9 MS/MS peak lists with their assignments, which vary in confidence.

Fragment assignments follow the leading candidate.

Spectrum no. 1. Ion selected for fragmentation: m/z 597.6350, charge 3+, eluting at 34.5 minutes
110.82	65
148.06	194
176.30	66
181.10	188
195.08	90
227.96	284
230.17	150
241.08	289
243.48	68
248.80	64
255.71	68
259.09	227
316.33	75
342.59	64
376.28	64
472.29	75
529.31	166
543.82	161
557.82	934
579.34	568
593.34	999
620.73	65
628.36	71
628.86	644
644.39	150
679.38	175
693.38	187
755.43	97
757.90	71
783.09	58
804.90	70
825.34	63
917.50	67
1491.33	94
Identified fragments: 148.06 y_1+; 230.17 tag ion; 259.09 y_2-H2O+; 472.29 b_5++; 529.31 b_7++; 557.82 b_8++; 593.34 b_9++; 628.86 b_10++; 693.38 b_11++; 757.90 b_12++
Top candidate: [TMT6plex]-K[TMT6plex]NQGGGGGAAEEEE
Estimated confidence: secure
Formula: C67[13C]8H121N19[15N]2O29
Precursor error: -0.9 ppm
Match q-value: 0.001
Observed mass: 1789.883 Da

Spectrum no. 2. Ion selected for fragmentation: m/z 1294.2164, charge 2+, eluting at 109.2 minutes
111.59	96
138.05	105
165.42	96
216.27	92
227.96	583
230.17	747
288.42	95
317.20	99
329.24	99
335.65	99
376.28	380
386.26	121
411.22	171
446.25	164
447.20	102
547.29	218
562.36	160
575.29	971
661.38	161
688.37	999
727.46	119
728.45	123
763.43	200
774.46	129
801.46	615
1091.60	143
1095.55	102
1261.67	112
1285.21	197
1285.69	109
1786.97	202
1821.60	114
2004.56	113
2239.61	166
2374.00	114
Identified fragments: 230.17 tag ion; 317.20 b_1+; 376.28 y_1+; 411.22 int(LPAE); 446.25 b_2+; 547.29 a_3+; 562.36 y_2+; 575.29 b_3+; 688.37 b_4+; 763.43 y_4+; 801.46 b_5+; 1261.67 y_9+
Top candidate: [TMT6plex]-SEEILPAEILNGLVDSNWK[TMT6plex] via the M+2 peak
Estimated confidence: secure
Formula: C111[13C]8H191N25[15N]2O36
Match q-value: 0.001
Observed mass: 2586.418 Da (M+2 peak)

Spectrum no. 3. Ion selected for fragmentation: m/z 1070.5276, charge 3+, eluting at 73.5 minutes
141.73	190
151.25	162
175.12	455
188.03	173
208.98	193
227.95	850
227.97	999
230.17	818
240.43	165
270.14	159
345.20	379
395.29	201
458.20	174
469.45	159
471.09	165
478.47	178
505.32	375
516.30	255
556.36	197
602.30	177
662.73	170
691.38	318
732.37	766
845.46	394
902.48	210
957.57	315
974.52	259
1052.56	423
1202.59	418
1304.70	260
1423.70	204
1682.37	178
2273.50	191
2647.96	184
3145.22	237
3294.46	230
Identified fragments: 230.17 tag ion; 270.14 int(PTA); 505.32 y_2+; 516.30 b_3+; 691.38 y_4+; 732.37 b_5+; 845.46 b_6+; 902.48 b_7+; 1202.59 b_10+
Top candidate: [TMT6plex]-TNATDIGANDVEMEVDPTAETLADEK[TMT6plex] via the M+2 peak
Estimated confidence: probable
Formula: C128[13C]8H221N31[15N]2O53S
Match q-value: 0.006
Observed mass: 3208.561 Da (M+2 peak)

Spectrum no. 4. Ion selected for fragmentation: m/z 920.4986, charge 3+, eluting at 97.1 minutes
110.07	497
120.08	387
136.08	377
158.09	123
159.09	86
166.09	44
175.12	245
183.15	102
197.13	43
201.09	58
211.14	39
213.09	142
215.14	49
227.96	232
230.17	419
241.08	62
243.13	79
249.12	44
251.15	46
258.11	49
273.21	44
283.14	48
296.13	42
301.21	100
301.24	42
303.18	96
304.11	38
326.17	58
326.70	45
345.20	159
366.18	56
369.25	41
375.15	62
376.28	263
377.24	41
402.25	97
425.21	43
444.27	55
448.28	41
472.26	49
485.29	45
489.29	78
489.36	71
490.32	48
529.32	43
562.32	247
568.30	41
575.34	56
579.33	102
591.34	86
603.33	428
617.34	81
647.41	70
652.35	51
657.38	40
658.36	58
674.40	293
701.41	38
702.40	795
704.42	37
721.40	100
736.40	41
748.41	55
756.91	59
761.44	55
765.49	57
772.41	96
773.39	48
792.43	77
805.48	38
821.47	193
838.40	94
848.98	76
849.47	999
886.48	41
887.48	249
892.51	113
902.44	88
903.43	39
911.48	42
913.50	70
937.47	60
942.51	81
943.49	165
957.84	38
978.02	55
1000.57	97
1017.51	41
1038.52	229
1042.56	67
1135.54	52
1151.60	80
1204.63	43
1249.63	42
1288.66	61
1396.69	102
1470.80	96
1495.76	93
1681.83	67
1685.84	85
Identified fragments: 110.07 imm. H; 120.08 imm. F; 158.09 y_1-NH3+; 175.12 y_1+; 230.17 tag ion; 326.17 int(IPD); 366.18 int(LDH); 377.24 b_1+; 448.28 b_2+; 562.32 b_3+; 568.30 int(PDIIE); 579.33 y_5+; 838.40 y_8+; 887.48 b_6+; 937.47 y_9+; 1000.57 b_7+; 1038.52 y_10+; 1151.60 y_11+; 1288.66 y_12+; 1470.80 b_11+
Top candidate: [TMT6plex]-FANIPDIIELDHLTVSGDVTFGR via the M+1 peak
Estimated confidence: probable
Formula: C122[13C]4H197N30[15N]O38
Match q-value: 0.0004
Observed mass: 2758.474 Da (M+1 peak)

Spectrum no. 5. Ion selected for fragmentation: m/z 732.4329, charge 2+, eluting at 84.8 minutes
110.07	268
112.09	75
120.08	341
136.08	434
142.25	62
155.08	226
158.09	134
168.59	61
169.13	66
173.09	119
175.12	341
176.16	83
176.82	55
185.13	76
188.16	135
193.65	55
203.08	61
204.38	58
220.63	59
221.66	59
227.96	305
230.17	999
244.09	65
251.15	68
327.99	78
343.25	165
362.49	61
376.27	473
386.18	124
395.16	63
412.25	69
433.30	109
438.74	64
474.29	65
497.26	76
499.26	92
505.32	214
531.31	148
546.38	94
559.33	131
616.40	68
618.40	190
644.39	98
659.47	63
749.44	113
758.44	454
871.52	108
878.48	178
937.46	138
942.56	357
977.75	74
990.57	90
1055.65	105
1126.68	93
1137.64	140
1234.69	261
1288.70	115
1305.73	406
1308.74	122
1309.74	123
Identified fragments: 112.09 imm. R-NH3; 120.08 imm. F; 136.08 imm. Y; 158.09 y_1-NH3+; 175.12 y_1+; 230.17 tag ion; 412.25 int(LNIA); 474.29 b_2+; 531.31 b_3+; 616.40 a_4+; 644.39 b_4+; 758.44 b_5+; 871.52 b_6+; 942.56 b_7+; 990.57 y_9+; 1055.65 b_8+; 1126.68 b_9+; 1137.64 y_10+
Top candidate: [TMT6plex]-PFGLNIALAYR
Estimated confidence: secure
Formula: C67[13C]4H111N16[15N]O16
Precursor error: +0.9 ppm
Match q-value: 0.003
Observed mass: 1462.851 Da

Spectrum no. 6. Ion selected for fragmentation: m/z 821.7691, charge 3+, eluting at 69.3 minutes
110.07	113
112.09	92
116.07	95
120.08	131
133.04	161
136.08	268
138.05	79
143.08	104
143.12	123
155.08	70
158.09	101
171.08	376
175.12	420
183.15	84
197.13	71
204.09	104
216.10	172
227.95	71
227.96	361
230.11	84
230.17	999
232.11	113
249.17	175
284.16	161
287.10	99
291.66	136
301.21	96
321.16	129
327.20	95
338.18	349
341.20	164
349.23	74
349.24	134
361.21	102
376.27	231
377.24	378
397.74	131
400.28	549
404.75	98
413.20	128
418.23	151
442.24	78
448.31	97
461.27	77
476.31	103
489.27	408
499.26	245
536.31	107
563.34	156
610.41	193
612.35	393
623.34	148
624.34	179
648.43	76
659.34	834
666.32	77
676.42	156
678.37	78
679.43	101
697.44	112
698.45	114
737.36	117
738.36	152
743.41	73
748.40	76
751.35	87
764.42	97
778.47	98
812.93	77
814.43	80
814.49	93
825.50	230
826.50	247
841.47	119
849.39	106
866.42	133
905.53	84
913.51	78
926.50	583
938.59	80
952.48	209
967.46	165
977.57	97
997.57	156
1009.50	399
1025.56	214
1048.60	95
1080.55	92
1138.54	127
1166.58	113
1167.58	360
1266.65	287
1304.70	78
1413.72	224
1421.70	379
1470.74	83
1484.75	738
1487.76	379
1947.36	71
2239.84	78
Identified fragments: 133.04 imm. C(cam); 230.17 tag ion; 301.21 b_1+; 376.27 y_1+; 400.28 b_2+; 536.31 y_2+; 610.41 b_4+; 623.34 y_3+; 624.34 y_3+ isotope; 679.43 b_5-H2O+; 697.44 b_5+; 698.45 b_5+ isotope; 738.36 y_4+; 825.50 b_6+; 826.50 b_6+ isotope; 849.39 y_5-NH3+; 866.42 y_5+; 938.59 b_7+
Top candidate: [TMT6plex]-AVPLSQLC[Carbamidomethyl]VGGGDLQDSC[Carbamidomethyl]K[TMT6plex] via the M+1 peak
Estimated confidence: probable
Formula: C98[13C]8H178N26[15N]2O34S2
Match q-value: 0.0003
Observed mass: 2462.285 Da (M+1 peak)

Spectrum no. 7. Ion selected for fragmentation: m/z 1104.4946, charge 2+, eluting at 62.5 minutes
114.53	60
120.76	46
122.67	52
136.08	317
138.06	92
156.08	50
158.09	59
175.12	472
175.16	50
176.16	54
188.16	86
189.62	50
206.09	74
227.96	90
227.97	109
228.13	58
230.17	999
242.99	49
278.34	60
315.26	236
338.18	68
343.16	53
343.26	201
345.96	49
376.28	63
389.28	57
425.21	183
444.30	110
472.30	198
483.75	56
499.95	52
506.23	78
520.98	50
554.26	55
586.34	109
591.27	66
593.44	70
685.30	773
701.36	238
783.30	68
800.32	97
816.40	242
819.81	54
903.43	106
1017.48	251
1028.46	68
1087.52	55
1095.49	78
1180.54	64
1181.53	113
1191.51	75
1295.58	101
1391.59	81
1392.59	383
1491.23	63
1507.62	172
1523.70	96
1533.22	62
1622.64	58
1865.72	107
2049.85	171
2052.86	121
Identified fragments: 136.08 imm. Y; 158.09 y_1-NH3+; 175.12 y_1+; 230.17 tag ion; 315.26 a_1+; 338.18 y_2+; 343.26 b_1+; 425.21 y_3+; 444.30 a_2+; 472.30 b_2+; 506.23 int(NYN[Deamidated]I); 554.26 y_4+; 586.34 b_3+; 685.30 y_5+; 701.36 b_4+; 783.30 y_6-NH3+; 800.32 y_6+; 816.40 b_5+; 903.43 b_6+; 1017.48 b_7+; 1095.49 parent-H2O++; 1180.54 b_8+; 1191.51 y_9+; 1295.58 b_9+; 1392.59 y_11+; 1507.62 y_12+; 1622.64 y_13+; 1865.72 y_15+
Top candidate: [TMT6plex]-LENDDSNYN[Deamidated]IDMESYR
Estimated confidence: favoured
Lower-ranked matches: [TMT6plex]-LENDDSNYNIDMESYR via the M+1 peak [outside chance]
The extra dalton could be deamidation or an isotope peak.
Observed mass: 2206.975 Da

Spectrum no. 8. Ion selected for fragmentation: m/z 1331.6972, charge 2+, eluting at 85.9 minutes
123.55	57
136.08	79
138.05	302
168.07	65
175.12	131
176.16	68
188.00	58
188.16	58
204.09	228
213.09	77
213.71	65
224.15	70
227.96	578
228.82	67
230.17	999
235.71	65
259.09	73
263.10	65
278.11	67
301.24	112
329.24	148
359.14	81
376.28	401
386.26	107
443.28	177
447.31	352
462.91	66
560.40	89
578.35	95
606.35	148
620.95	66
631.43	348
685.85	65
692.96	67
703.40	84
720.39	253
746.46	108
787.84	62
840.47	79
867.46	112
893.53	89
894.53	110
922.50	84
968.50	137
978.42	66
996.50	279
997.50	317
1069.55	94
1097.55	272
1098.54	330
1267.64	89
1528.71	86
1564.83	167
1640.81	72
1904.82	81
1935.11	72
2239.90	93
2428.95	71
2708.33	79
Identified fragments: 136.08 imm. Y; 230.17 tag ion; 278.11 int(GGY); 301.24 a_1+; 329.24 b_1+; 359.14 int(TPC[Carbamidomethyl]); 376.28 y_1+; 386.26 b_2+; 443.28 b_3+; 447.31 y_2+; 560.40 y_3+; 578.35 a_4+; 606.35 b_4+; 631.43 y_4+; 720.39 b_5+; 746.46 y_5+; 867.46 b_6+; 893.53 y_6+; 894.53 y_6+ isotope; 968.50 a_7+; 996.50 b_7+; 997.50 b_7+ isotope; 1069.55 a_8+; 1097.55 b_8+
Top candidate: [TMT6plex]-VGGYNFETPC[Carbamidomethyl]TALQFDALAK[TMT6plex] via the M+2 peak
Estimated confidence: probable
Formula: C115[13C]8H188N26[15N]2O35S
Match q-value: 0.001
Observed mass: 2661.380 Da (M+2 peak)

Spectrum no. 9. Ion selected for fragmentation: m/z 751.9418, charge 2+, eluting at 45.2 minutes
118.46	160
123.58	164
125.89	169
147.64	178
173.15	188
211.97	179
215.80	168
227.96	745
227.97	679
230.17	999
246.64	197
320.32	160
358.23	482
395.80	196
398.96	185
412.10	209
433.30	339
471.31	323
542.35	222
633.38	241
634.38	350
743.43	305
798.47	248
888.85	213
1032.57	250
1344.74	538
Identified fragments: 230.17 tag ion; 358.23 b_1+; 433.30 y_2+; 471.31 b_2+; 542.35 b_3+; 633.38 y_4+; 634.38 y_4+ isotope; 798.47 b_5+
Top candidate: [TMT6plex]-QLAQQAAEGK[TMT6plex] via the M+1 peak
Estimated confidence: secure
Formula: C59[13C]8H114N16[15N]2O20
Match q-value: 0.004
Observed mass: 1501.869 Da (M+1 peak)

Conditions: The specimen is from Drosophila melanogaster. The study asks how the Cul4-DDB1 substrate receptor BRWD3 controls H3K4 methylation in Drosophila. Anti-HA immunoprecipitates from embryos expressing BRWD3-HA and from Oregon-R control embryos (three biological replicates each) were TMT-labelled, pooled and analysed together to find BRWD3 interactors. Proteolytic enzyme: trypsin. Measured on Orbitrap Fusion (HCD).